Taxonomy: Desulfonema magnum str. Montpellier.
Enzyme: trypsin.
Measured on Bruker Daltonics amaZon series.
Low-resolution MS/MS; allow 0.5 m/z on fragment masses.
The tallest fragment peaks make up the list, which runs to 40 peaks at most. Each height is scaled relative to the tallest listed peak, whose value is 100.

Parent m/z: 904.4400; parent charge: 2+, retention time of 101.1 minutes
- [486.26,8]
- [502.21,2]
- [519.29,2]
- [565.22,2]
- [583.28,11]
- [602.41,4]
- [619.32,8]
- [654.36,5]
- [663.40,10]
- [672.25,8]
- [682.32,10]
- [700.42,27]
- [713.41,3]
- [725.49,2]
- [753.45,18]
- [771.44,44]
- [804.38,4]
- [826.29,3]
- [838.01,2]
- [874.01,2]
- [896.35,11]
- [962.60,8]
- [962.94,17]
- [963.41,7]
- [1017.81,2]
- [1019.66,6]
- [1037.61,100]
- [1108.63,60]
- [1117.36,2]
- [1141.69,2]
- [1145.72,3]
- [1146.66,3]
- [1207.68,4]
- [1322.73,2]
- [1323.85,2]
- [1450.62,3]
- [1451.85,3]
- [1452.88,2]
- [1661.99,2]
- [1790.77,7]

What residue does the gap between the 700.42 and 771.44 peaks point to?
The step is 71.02; alanine (A) has residue mass 71.04 and matches it.

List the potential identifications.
{"VTGVEDVAPNYGSLC(cam)VK": "near certain, 99%"}

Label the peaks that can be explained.
y_4 (519.29); y_6 (663.40); y_9 (1037.61); y_10 (1108.63); y_11 (1207.68); y_12 (1322.73); y_15++ (804.38); b_5 (486.26); b_7 (700.42); b_8 (771.44); b_11 (1145.72); b_16 (1661.99); y_9-H2O (1019.66); b_6-H2O (583.28); b_7-H2O (682.32); b_8-H2O (753.45); parent-NH3++ (896.35); b_11 13C (1146.66); y_12 13C (1323.85)

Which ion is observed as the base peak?
Ion y_9 is the peak at m/z 1037.61: the last 9 residues (PNYGSLCVK), charge 1+.

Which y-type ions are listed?
y4, y6, y9, y10, y11, y12 and y15.

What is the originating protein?
Formate dehydrogenase domain-containing protein (dnm_034440, A0A975BL60), residues 273 to 289.

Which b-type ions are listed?
b5, b7, b8, b11 and b16.